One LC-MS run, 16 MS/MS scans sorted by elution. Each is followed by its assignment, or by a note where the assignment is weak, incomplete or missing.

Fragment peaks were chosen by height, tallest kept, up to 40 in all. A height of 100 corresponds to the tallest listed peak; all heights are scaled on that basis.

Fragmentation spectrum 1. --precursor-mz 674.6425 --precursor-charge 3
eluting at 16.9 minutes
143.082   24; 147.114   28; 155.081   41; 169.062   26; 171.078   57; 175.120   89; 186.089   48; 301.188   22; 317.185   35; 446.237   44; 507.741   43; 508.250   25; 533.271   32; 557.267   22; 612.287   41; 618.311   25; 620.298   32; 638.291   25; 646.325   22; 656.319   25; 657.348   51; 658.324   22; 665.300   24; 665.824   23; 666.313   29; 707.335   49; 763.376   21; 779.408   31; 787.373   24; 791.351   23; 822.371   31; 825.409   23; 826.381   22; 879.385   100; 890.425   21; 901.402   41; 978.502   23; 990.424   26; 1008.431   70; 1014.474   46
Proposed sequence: IQEDATENIEGDSSSPSSR [very high, 99%]
Precursor error: +11.6 ppm; Observed mass: 2020.906 Da; Residues the ladder does not order: I1-A5, T6-N8, P16-S18
Fragment assignments:
y1 175.120
y4 446.237
y5 533.271
b5 557.267
y6 620.298
y7 707.335
y8 822.371
y9 879.385
b8 901.402
y10-H2O 990.424
y10 1008.431
b9 1014.474

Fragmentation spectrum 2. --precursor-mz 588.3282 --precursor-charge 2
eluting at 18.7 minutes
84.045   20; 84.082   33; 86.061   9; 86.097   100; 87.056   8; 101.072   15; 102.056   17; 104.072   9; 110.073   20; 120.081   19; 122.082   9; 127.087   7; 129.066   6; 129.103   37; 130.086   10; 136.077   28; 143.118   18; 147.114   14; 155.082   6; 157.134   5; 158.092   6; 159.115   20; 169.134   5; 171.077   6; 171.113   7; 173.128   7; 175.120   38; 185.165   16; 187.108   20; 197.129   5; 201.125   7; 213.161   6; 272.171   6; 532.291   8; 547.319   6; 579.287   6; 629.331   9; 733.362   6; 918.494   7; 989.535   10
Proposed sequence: SVAGGGTVSVSVR [high, 90%]
Precursor error: +9.6 ppm; Observed mass: 1174.642 Da; Residues the ladder does not order: S1-V2, G4-V8, S9-V12
Fragment assignments:
y1-NH3 158.092
a2 159.115
y1 175.120
b2 187.108
y5 547.319
b8 629.331
y10 918.494
y11 989.535

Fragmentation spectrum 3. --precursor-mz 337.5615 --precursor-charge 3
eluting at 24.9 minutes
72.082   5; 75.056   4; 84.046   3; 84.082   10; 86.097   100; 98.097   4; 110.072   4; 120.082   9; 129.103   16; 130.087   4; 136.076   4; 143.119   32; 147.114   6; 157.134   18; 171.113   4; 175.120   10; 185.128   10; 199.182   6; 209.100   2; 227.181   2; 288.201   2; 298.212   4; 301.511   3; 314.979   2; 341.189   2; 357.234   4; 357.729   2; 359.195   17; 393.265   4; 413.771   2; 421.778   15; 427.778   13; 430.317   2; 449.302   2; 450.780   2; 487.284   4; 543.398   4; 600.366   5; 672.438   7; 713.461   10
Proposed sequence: IALLLKPDK [very high, 99%]
Precursor error: +9.0 ppm; Observed mass: 1009.663 Da; Residues the ladder does not order: I1-A2, P7-D8
Fragment assignments:
Imm-K-NH3 84.082
Imm-L/I 86.097
y1-H2O 129.103
y1-NH3 130.087
y1 147.114
a2 157.134
b2 185.128
b3 298.212
y6^2+ 357.234
y3 359.195
y7^2+ 413.771
y4 487.284
y5 600.366
y6 713.461

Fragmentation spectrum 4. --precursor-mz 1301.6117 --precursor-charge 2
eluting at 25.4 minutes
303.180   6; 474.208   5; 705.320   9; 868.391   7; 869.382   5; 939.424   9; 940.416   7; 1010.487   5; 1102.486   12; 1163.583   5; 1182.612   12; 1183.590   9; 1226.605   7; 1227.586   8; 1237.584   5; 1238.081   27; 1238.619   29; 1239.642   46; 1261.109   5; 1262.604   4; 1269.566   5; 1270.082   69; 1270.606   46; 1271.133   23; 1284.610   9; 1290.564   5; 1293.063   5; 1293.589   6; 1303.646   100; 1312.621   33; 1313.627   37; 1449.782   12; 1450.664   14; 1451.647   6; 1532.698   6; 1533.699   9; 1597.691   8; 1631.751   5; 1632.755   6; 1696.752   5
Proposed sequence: SAM[Oxidation]SVQSSLVM[Oxidation]HPIYAYGSEEQR [high, 90%]
Precursor error: +9.6 ppm; Observed mass: 2601.209 Da; Residues the ladder does not order: S1-H12, P13-I14, G18-E21, Q22-R23
Fragment assignments:
y2 303.180
b5-H2O 474.208
y6 705.320
y7 868.391
y8 939.424
y9 1102.486
y11 1312.621
y11 M+1 1313.627

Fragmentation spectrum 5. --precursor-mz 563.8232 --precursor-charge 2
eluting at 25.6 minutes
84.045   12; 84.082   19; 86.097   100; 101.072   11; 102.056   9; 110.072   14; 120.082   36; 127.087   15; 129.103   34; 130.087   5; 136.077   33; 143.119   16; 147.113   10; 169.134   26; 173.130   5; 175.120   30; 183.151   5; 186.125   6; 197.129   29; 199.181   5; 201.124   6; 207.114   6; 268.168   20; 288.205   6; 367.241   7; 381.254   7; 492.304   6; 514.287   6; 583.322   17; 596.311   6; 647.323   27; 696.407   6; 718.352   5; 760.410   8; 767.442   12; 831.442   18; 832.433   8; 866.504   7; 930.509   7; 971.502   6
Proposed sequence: VPVALPEM[Oxidation]VR [very high, 99%]
Precursor error: +9.1 ppm; Observed mass: 1125.632 Da; Residues the ladder does not order: P6-V9
Fragment assignments:
Imm-E-H2O 84.045
Imm-L/I 86.097
Imm-E 102.056
a2 169.134
y1 175.120
b2 197.129
int PVA 268.168
b4 367.241
int PVAL 381.254
y9^2+ 514.287
y5-CH4SO 583.322
y5 647.323
y6-CH4SO 696.407
y6 760.410
y7-CH4SO 767.442
y7 831.442
y8 930.509

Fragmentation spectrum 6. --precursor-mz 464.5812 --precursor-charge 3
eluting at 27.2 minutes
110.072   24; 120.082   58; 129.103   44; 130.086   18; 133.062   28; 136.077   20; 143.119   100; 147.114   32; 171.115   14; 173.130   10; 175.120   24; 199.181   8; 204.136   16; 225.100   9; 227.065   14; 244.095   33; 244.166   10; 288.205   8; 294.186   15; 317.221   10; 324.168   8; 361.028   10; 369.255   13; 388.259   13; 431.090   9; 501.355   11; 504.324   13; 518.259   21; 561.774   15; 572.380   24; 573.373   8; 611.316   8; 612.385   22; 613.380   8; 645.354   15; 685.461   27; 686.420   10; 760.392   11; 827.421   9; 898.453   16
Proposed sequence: GLVSHAC[Carbamidomethyl]YPLFK [very high, 99%]
Precursor error: +10.8 ppm; Observed mass: 1390.722 Da; Residues the ladder does not order: G1-L2, C7-Y8
Fragment assignments:
Imm-H 110.072
Imm-F 120.082
y1-H2O 129.103
y1-NH3 130.086
Imm-Y 136.077
a2 143.119
y1 147.114
b2 171.115
y3^2+ 204.136
int SH 225.100
y2 294.186
int VSH 324.168
y4 504.324
y8^2+ 518.259
y9^2+ 561.774
y10^2+ 611.316
y6 827.421
y7 898.453
Looks chimeric with: DQLALAIGK (2+), giving b2 244.095, y3 317.221, y4 388.259, y6 572.380, y7 685.461

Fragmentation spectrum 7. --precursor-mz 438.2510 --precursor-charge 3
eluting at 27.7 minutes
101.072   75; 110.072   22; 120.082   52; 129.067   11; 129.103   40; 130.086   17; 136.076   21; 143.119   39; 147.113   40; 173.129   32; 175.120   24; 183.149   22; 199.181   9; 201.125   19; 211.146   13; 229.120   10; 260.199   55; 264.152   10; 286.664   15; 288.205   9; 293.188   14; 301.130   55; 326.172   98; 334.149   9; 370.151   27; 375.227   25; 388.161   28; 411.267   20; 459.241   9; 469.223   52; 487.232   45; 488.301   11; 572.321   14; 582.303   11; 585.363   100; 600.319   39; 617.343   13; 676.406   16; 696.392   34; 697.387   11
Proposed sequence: YHSVLQPLDIK [very high, 99%]
Precursor error: +9.5 ppm; Observed mass: 1311.731 Da; Residues the ladder does not order: Y1-H2
Fragment assignments:
Imm-Q 101.072
Imm-H 110.072
y1-H2O 129.103
y1-NH3 130.086
Imm-Y 136.076
y1 147.113
int PL-CO 183.149
int LD-CO 201.125
int PL 211.146
int LD 229.120
y2 260.199
y5^2+ 293.188
b2 301.130
int PLD 326.172
b3-H2O 370.151
y3 375.227
b3 388.161
a4 459.241
b4-H2O 469.223
b4 487.232
y4 488.301
a5 572.321
b5-H2O 582.303
y5 585.363
b5 600.319
y6-NH3 696.392

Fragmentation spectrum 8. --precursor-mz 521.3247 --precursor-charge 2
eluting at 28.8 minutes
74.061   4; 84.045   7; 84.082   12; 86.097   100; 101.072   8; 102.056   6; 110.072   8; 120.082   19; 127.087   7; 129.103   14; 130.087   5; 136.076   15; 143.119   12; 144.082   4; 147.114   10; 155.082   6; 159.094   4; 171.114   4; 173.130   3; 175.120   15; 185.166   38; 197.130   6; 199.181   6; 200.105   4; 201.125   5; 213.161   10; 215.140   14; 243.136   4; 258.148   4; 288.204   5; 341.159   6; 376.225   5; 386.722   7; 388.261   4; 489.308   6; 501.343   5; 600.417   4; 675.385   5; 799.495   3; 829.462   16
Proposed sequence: ELAQVLLQK [very high, 99%]
Precursor error: +11.4 ppm; Observed mass: 1040.635 Da; Residues the ladder does not order: E1-L2, A3-Q4, L7-Q8
Fragment assignments:
Imm-E-H2O 84.045
Imm-K-NH3 84.082
Imm-L/I 86.097
Imm-Q 101.072
a1 102.056
y1-H2O 129.103
y1-NH3 130.087
y1 147.114
a2 215.140
b2 243.136
y2-NH3 258.148
y3 388.261
y4 501.343
y5 600.417
y7 799.495

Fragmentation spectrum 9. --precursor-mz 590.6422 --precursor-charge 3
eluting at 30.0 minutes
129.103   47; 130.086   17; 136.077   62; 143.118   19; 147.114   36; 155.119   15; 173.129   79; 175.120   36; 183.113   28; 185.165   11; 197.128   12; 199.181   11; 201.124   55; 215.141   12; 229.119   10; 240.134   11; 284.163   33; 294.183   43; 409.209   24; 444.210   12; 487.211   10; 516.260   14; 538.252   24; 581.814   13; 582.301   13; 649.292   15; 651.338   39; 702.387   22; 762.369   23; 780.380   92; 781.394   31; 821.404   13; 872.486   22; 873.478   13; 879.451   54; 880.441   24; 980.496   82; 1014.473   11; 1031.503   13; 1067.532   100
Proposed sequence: AGHQLQHDLFFDTLK [low, 60%]
Observed mass: 1768.905 Da
Fragment assignments:
y1-H2O 129.103
y1-NH3 130.086
y1 147.114
b8^2+ 444.210
y8-H2O 980.496
Looks chimeric with: ISTVELEDFK (2+), giving b2 201.124, y2 294.183, y3 409.209, y4 538.252, y5 651.338, y6 780.380, y7 879.451, y9 1067.532

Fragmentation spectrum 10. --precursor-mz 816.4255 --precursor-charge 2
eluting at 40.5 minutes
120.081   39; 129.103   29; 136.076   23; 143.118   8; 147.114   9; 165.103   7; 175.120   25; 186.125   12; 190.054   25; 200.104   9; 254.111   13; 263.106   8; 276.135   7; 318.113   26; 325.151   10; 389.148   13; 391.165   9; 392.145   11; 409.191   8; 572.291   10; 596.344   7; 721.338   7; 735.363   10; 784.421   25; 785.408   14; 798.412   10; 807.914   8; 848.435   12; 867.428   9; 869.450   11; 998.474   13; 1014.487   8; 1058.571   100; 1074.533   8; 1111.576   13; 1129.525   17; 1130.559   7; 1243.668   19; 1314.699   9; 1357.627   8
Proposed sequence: [Acetyl]-M[Oxidation]QAGKPILYSYFR [very high, 99%]
Precursor error: +11.5 ppm; Observed mass: 1630.836 Da; Residues the ladder does not order: G4-K5, P6-I7, L8-Y9, S10-F12
Fragment assignments:
Imm-F 120.081
Imm-Y 136.076
y1 175.120
int GK 186.125
b1 190.054
int QA 200.104
b2 318.113
b3-CH4SO 325.151
b3 389.148
y4 572.291
p-CH4SO^2+ 784.421
p-NH3^2+ 807.914
y6 848.435
y8 1058.571
b10-NH3 1130.559

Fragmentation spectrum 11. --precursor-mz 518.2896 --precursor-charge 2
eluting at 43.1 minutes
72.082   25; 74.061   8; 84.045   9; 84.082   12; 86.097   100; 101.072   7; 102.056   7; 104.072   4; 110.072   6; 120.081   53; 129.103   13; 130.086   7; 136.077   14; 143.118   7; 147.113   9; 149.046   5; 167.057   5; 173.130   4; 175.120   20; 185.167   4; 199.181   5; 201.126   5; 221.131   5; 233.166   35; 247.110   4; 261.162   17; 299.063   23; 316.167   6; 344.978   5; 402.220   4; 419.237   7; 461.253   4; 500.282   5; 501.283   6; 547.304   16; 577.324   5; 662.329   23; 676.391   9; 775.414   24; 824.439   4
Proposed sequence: FLLDGAPFR [very high, 99%]
Precursor error: +9.4 ppm; Observed mass: 1034.565 Da; Residues the ladder does not order: F1-L2, G5-A6, P7-F8
Fragment assignments:
Imm-L/I 86.097
Imm-F 120.081
y1 175.120
a2 233.166
b2 261.162
int APF 316.167
y3-NH3 402.220
y3 419.237
y5 547.304
y6 662.329
y7 775.414

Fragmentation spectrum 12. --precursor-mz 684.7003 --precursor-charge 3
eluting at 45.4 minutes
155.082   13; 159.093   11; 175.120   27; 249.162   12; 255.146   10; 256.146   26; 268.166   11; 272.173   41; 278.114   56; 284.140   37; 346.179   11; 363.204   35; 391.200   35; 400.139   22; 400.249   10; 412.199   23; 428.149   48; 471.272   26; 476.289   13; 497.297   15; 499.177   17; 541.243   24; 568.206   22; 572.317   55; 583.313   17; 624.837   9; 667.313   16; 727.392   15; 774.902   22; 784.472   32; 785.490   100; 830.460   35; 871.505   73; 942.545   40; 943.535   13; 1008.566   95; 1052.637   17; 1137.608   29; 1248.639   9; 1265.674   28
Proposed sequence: GGYILPWQEPALNTHLSR [high, 90%]
Precursor error: +9.8 ppm; Observed mass: 2051.079 Da; Residues the ladder does not order: G1-Y3, P6-W7, P10-L12, N13-S17
Fragment assignments:
Imm-W 159.093
y1 175.120
b3 278.114
a4 363.204
b4 391.200
int PWQ 412.199
int PWQE 541.243
y6 727.392
y13^2+ 774.902
y9 1008.566
y10 1137.608
y11-NH3 1248.639
y11 1265.674

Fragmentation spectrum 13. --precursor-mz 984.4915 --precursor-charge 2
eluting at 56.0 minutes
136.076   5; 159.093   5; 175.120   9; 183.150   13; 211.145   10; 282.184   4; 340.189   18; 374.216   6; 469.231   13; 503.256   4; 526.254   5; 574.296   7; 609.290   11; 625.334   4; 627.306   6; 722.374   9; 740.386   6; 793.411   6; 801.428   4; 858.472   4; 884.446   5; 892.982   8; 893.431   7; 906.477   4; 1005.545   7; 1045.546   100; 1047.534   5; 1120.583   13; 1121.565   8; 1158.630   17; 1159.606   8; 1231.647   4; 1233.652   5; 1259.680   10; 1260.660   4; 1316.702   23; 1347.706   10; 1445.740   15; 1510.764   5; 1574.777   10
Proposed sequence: AAEWYNIDFSLQNQLR [high, 90%]
Precursor error: +7.5 ppm; Observed mass: 1966.968 Da; Residues the ladder does not order: A1-W4, S10-L15
Fragment assignments:
Imm-Y 136.076
Imm-W 159.093
y1 175.120
y7 858.472
y8 1005.545
y9 1120.583
y10 1233.652
y11 1347.706
y12 1510.764
Looks chimeric with: IAPLEEGTLPFNLAEAQR (2+), giving y3 374.216, y4 503.256, y5 574.296, y9 1045.546, y10 1158.630, y11 1259.680, y12 1316.702, y13 1445.740, y14 1574.777

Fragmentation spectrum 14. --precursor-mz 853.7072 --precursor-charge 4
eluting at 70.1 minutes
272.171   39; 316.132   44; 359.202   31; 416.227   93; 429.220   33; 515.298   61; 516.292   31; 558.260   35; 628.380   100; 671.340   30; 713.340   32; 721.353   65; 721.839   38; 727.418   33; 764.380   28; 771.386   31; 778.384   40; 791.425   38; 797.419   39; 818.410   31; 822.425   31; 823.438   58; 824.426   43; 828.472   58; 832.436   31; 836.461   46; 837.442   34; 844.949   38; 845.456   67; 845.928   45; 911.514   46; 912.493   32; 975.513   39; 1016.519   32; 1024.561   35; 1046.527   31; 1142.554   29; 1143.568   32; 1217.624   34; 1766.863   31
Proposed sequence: VNLIGEHTDYNQGLVLPM[Oxidation]ALELM[Oxidation]TVLVGSPR [high, 90%]
Precursor error: +12.3 ppm; Observed mass: 3410.800 Da; Residues the ladder does not order: V1-Y10, N11-G13, L14-L16, P17-L22, M23-V25, P30-R31
Fragment assignments:
y2 272.171
int PM[Oxidation]A 316.132
y3 359.202
y4 416.227
int LPM[Oxidation]A 429.220
y5 515.298
int PM[Oxidation]ALE 558.260
y6 628.380
b13^2+ 721.353
b15-H2O^2+ 818.410
y15^2+ 823.438
y9 975.513
b10 1142.554

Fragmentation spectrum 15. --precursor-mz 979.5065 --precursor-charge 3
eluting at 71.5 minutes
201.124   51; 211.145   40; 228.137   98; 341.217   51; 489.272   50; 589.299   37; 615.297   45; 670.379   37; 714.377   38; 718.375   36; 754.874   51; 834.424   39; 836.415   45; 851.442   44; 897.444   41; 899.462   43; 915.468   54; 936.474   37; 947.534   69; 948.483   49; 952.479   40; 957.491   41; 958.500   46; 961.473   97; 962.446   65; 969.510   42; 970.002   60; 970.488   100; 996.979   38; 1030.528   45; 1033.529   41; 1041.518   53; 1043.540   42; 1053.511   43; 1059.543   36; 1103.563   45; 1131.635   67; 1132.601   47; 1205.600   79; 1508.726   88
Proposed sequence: VQLLDYVISSFYPEIQAAHASDSVQR [high, 90%]
Precursor error: +8.9 ppm; Observed mass: 2935.498 Da; Residues the ladder does not order: V1-Q2, L4-V7, S9-F11, P13-Q16, A18-D22, S23-R26
Fragment assignments:
b2 228.137
b3 341.217
y4 489.272
b6-H2O 714.377
y14^2+ 754.874
y15^2+ 836.415
y9 970.488
y18^2+ 996.979
y10 1041.518
y19^2+ 1053.511
y14 1508.726

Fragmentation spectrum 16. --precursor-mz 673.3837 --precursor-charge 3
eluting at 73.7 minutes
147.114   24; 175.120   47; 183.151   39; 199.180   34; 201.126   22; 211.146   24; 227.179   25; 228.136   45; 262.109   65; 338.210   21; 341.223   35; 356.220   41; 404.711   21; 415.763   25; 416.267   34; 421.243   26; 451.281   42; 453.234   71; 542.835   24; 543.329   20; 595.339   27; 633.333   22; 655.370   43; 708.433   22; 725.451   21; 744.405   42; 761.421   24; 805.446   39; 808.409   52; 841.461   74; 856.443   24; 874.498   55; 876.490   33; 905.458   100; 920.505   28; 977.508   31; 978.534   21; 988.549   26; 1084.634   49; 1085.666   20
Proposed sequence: LNLLTGLLQFPPELM[Oxidation]FR [high, 90%]
Precursor error: +11.0 ppm; Observed mass: 2017.129 Da; Residues the ladder does not order: L1-N2, L4-L7, L8-F10, P12-F16
Fragment assignments:
y1 175.120
b2 228.136
b3 341.223
y6^2+ 404.711
y7^2+ 453.234
b6-NH3 595.339
b7-NH3 708.433
b7 725.451
y6-CH4SO 744.405
y6 808.409
y7-CH4SO 841.461
y7 905.458

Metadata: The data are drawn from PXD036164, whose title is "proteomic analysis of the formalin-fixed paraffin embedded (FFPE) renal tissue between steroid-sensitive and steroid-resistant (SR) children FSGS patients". The analysed material came from Homo sapiens. Experimental condition: material: kidney biopsy, formalin-fixed paraffin-embedded; clinical group: focal segmental glomerulosclerosis (children). The enzyme used for digestion was trypsin. The fragmentation method was HCD, and the measurements were made on Q Exactive HF.